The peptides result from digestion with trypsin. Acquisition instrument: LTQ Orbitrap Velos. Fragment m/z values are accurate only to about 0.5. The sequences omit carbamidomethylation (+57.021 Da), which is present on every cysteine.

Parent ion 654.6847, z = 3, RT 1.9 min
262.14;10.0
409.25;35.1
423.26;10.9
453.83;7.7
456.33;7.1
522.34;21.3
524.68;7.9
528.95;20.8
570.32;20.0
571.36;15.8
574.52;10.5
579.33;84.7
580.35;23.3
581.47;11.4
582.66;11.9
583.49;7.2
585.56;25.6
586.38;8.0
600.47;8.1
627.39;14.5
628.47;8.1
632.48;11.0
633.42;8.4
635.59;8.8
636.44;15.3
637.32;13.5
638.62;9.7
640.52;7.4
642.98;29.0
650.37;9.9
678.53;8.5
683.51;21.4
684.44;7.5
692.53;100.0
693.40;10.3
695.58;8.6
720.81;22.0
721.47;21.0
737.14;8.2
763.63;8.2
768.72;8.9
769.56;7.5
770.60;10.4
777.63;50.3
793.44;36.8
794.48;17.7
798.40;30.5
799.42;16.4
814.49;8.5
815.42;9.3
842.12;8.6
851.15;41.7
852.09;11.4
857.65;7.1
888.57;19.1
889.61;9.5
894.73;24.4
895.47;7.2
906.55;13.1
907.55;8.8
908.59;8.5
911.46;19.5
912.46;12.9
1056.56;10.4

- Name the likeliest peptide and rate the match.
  {"KDLSEELQILE(me)AGLFSR": "probable, 90%"}

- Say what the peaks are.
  {"262.14": "y2", "409.25": "y3", "453.83": "y8²⁺", "522.34": "y4", "528.95": "b9²⁺", "574.52": "y10²⁺", "579.33": "y5", "580.35": "y5 M+1", "585.56": "b10²⁺", "650.37": "y6", "683.51": "b12-H2O²⁺", "692.53": "b12²⁺", "695.58": "y12²⁺", "720.81": "b13²⁺", "777.63": "b14²⁺", "793.44": "y7", "794.48": "y7 M+1", "798.40": "b7-NH3", "799.42": "b7-NH3 M+1", "815.42": "b7", "842.12": "b15-H2O²⁺", "851.15": "b15²⁺", "894.73": "b16²⁺", "906.55": "y8", "907.55": "y8 M+1", "1056.56": "b9"}

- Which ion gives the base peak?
  m/z 692.53 = b12²⁺; the first 12 residues (KDLSEELQILEA), charge 2+.

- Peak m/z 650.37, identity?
  m/z 650.37 is due to y6, that is, the last 6 residues (AGLFSR), charge 1+.

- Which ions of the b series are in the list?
  b7, b9, b10, b12, b13, b14, b15 and b16.

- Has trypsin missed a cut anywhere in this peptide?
  Total missed: 1 (after K1).